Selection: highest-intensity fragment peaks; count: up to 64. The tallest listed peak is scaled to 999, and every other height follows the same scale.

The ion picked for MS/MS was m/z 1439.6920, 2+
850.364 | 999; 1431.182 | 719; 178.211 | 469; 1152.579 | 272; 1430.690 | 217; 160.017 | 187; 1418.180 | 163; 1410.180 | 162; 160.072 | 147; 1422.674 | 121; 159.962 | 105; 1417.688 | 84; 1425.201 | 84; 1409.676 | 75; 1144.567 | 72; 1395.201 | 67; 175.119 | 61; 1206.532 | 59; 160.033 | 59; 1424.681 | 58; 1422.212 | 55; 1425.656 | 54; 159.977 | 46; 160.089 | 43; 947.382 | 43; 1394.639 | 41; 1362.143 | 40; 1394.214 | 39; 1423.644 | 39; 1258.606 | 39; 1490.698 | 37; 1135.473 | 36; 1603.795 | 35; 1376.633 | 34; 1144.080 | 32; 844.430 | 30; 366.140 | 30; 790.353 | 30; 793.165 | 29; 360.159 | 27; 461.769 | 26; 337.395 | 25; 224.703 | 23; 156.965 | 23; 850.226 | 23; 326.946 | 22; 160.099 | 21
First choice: SSTSPDRIFFHLNAVALGDGGHYTC(+57.02)R
Reliability: high, 90%
Not ruled out: none
Modifications: carbamidomethylation on C25
Chemical formula: C125H188N38O39S
Calculated monoisotopic mass: 2877.3617 Da
Bond coverage: 10 of 25
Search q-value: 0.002
Protein's organism: Macaca mulatta
Residues whose order the peaks leave open: S1-S4, P5-D6, R7-I8, F9-H11, A14-V15, L17-D19, G20-C25
Explained peaks:
175.119	y1
844.430	b8
850.364	y7
947.382	y8-H2O
1135.473	y10
1144.080	y20-NH3(2+)
1152.579	y20(2+)
1206.532	y11
1258.606	y22(2+)
1376.633	y13
1430.690	p-H2O(2+)
1431.182	p-NH3(2+)
1490.698	y14
1603.795	y15

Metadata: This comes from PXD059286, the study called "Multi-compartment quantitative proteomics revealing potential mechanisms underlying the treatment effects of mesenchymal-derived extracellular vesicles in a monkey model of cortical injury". The sample was prepared from Macaca mulatta. Aged female rhesus monkeys received a cortical injury to the hand area of primary motor cortex and were given intravenous vehicle (PBS) or mesenchymal stromal cell-derived extracellular vesicles; brain tissue, CSF and plasma proteomes were profiled over time. These runs are depleted plasma collected 14 days after injury, before the second infusion, from six monkeys. Sample conditions: material: depleted plasma; health: cortical injury of primary motor cortex; time: 14 days after injury (before second infusion). The proteins had been digested by trypsin. Acquired on Orbitrap Fusion Lumos with HCD.